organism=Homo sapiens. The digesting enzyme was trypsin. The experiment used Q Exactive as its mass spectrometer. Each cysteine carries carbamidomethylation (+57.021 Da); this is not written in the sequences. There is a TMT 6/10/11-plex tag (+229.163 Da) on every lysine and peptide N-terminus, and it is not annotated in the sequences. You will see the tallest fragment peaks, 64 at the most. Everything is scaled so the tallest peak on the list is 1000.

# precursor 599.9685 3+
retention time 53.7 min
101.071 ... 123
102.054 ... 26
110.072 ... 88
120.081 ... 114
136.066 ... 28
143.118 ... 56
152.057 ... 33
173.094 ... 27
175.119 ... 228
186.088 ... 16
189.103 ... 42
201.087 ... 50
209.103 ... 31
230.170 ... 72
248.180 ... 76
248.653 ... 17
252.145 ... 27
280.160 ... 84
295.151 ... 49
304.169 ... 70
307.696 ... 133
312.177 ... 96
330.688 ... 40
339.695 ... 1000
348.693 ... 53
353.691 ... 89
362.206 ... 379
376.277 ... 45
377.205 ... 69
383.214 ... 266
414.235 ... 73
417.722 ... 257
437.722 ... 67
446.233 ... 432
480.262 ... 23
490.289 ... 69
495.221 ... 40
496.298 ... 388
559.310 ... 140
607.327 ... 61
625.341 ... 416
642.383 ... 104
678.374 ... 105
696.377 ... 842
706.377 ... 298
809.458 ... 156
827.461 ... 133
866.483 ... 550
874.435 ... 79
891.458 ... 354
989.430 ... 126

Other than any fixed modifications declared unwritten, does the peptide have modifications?
Yes, the peptide is modified: oxidation on M1 and phosphorylation on S3.

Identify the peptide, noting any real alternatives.
M[+15.9949]LS[+79.9663]FQGLAELAHR
ID confidence: 0.99
Not ruled out: -

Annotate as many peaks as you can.
101.071 is imm Q, 102.054 is imm E, 110.072 is imm H, 120.081 is imm F, 173.094 is int. AE-CO, 175.119 is y1, 186.088 is int. QG, 201.087 is int. AE, 209.103 is int. AH, 230.170 is tag ion, 248.653 is y4++, 295.151 is y2-NH3, 304.169 is y5-H2O++, 312.177 is y2, 348.693 is y6++, 377.205 is b1, 383.214 is y3, 490.289 is b2, 496.298 is y4, 559.310 is b3-H3PO4, 607.327 is y5-H2O, 625.341 is y5, 696.377 is y6, 706.377 is b4-H3PO4, 809.458 is y7, 866.483 is y8, 891.458 is b6-H3PO4, 989.430 is b6

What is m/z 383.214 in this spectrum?
Peak m/z 383.214 -> y3: the last 3 residues (AHR), charge 1+.